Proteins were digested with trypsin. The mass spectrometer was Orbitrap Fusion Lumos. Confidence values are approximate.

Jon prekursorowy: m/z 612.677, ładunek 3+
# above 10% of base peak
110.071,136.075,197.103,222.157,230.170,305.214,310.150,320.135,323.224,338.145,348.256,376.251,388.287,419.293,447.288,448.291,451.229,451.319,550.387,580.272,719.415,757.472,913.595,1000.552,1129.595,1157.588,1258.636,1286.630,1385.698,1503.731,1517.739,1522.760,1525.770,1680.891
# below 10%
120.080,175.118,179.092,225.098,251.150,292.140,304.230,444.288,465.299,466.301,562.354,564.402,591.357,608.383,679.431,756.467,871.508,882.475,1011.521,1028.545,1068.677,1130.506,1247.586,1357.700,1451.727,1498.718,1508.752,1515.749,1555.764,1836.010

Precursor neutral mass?
1835.009 Da, from (m/z − 1.00728) × 3.

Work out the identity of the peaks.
{"120.080": "F immonium", "136.075": "Y immonium", "305.214": "whole tag", "451.319": "y1", "550.387": "y2", "591.357": "b2-NH3", "608.383": "b2", "679.431": "y3", "719.415": "b3-NH3", "882.475": "b4-NH3", "1000.552": "a5", "1011.521": "b5-NH3", "1028.545": "b5", "1129.595": "a6", "1157.588": "b6", "1258.636": "a7", "1286.630": "b7", "1357.700": "y8-H2O", "1385.698": "b8", "1836.010": "p"}

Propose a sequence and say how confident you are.
1. (+304.21)-RFQYEEEVK(+304.21) (99%)

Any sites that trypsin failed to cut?
1: after R1.